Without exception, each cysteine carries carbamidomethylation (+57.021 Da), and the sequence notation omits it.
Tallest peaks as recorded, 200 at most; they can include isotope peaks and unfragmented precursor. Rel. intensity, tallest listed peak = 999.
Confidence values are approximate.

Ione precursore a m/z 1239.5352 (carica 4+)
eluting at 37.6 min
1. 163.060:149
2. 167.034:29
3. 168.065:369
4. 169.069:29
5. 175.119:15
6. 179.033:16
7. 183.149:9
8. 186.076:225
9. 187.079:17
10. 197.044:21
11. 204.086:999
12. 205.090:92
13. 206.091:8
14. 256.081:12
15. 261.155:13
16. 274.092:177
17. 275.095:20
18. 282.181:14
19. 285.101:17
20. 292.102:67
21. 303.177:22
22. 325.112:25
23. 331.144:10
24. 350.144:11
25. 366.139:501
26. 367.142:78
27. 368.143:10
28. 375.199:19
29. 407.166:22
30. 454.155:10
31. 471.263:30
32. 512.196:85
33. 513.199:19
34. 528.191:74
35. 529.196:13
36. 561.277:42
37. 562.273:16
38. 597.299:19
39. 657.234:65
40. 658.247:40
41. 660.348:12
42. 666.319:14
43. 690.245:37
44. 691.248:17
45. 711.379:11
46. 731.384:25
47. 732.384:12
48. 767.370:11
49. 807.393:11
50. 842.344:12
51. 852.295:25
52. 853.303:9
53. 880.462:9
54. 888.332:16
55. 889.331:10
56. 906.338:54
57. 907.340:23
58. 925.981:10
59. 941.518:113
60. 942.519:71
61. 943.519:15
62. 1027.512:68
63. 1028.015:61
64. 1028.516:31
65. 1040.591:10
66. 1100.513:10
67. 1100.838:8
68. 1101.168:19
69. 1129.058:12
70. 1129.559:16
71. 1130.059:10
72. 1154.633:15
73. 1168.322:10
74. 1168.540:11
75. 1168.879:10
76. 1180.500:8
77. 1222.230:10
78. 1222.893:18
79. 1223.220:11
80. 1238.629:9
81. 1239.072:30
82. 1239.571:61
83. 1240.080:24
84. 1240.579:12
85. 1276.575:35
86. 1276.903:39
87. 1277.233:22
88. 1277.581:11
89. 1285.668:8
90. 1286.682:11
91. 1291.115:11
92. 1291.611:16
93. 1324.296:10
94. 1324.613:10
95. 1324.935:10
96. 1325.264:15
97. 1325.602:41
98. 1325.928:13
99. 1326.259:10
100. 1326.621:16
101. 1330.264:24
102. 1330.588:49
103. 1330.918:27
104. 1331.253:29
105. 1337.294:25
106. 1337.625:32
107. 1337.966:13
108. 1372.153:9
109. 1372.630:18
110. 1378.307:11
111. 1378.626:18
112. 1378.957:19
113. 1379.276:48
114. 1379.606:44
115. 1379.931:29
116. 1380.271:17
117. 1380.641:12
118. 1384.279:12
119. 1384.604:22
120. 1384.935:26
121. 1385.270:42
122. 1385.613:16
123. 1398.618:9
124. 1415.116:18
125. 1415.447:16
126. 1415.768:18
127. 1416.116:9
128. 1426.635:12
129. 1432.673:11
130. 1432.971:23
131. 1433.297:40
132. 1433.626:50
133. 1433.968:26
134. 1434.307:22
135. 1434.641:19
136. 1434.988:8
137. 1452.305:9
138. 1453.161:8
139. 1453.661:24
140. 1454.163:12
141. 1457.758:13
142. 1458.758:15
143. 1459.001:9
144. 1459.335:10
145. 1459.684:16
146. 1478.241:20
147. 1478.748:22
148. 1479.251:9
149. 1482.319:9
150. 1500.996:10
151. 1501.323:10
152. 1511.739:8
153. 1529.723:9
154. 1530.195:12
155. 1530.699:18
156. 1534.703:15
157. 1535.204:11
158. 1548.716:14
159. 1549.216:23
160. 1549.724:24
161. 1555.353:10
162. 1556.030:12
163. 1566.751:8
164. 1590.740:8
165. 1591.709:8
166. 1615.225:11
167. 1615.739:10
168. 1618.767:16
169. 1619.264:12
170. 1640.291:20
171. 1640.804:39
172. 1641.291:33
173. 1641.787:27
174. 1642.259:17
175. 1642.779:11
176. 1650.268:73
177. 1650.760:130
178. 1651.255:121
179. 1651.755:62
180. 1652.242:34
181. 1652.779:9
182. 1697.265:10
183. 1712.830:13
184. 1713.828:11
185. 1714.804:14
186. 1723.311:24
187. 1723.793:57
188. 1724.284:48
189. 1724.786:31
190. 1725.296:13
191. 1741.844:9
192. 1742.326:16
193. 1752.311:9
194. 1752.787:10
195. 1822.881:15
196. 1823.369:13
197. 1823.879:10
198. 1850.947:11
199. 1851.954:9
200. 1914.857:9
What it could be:
1. M[+15.9949]HYDQSQPPYYN[+1856.6556]VTAMNVPIAVWNGGK at M+2	0.90
Modified residues: oxidation on M1 and an N-glycan of composition HexNAc3Hex5Fuc1NeuAc1 on N12 | Molecular formula: C210H318N40O93S2 | Theoretical neutral mass: 4952.0825 Da | Cleavages seen: 10 of 26 | Observed mass: 4954.112 Da (M+2 peak)
Marked peaks: 168.07 [HexNAc-2H2O oxonium], 169.07 [HexNAc-2H2O oxonium 13C], 186.08 [HexNAc-H2O oxonium], 187.08 [HexNAc-H2O oxonium 13C], 204.09 [HexNAc oxonium], 205.09 [HexNAc oxonium 13C], 206.09 [HexNAc oxonium 13C2], 261.16 [y3], 274.09 [NeuAc-H2O oxonium], 275.10 [NeuAc-H2O oxonium 13C], 282.18 [int(PIA)], 285.10 [b2], 292.10 [NeuAc oxonium], 366.14 [HexHexNAc oxonium], 367.14 [HexHexNAc oxonium 13C], 368.14 [HexHexNAc oxonium 13C2], 375.20 [y4], 471.26 [y9^2+], 512.20 [HexHexNAcFuc oxonium], 513.20 [HexHexNAcFuc oxonium 13C], 528.19 [Hex2HexNAc oxonium], 529.20 [Hex2HexNAc oxonium 13C], 561.28 [y5], 657.23 [HexHexNAcNeuAc oxonium], 660.35 [y6], 731.38 [y7], 732.38 [y7 13C], 842.34 [b7-64], 888.33 [b7-18], 889.33 [b7-18 13C], 906.34 [b7], 907.34 [b7 13C], 941.52 [y9], 942.52 [y9 13C], 943.52 [y9 13C2], 1100.51 [Y1^3+], 1100.84 [Y1^3+ 13C], 1101.17 [Y1^3+ 13C2], 1154.63 [y11], 1222.23 [Y3^3+], 1330.26 [Y5^3+], 1330.59 [Y5^3+ 13C], 1330.92 [Y5^3+ 13C2], 1331.25 [Y5^3+ 13C3], 1457.76 [y14], 1458.76 [y14 13C], 1548.72 [Y0^2+], 1549.22 [Y0^2+ 13C], 1549.72 [Y0^2+ 13C2], 1650.27 [Y1^2+], 1650.76 [Y1^2+ 13C], 1651.26 [Y1^2+ 13C2], 1651.76 [Y1^2+ 13C3]

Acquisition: Peptides were generated by digestion with trypsin. Frag. method: HCD.